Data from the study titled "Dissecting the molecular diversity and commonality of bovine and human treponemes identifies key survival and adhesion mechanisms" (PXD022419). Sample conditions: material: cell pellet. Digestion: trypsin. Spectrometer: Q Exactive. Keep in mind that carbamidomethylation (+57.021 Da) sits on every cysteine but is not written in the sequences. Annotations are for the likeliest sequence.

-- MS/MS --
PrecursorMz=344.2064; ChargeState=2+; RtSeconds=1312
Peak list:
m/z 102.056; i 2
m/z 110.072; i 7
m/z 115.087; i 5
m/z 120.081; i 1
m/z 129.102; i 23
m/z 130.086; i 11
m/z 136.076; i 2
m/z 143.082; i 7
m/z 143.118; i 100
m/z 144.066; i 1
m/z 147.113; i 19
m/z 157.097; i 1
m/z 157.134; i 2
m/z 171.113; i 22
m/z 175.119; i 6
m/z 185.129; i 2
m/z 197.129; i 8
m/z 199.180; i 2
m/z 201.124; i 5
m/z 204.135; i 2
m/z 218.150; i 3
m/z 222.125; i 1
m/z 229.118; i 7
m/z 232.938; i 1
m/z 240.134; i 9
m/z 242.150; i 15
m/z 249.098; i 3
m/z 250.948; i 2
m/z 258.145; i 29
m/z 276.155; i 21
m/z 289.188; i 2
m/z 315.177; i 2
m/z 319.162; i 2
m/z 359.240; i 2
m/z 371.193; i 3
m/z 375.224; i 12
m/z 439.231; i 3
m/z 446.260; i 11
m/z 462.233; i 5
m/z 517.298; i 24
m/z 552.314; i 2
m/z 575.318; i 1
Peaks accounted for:
y1	147.113
y2	276.155
y3	375.224
y4	446.260
y5	517.298
b2	171.113
b3	242.150
y1-H2O	129.102
y1-NH3	130.086
y2-H2O	258.145
a2	143.118
int(AA-CO)	115.087
int(AA)	143.082
int(LA-CO)	157.134
int(LA)	185.129
int(VE-CO)	201.124
int(VE)	229.118
int(AAVE)	371.193
Imm-E	102.056
Plausible peptides: {"GLAAVEK": "strong, 95%"}
Monoisotopic mass: 686.3963 Da | Precursor mass error: +2.8 ppm | Intensity explained: 82% | Measured neutral mass: 686.398 Da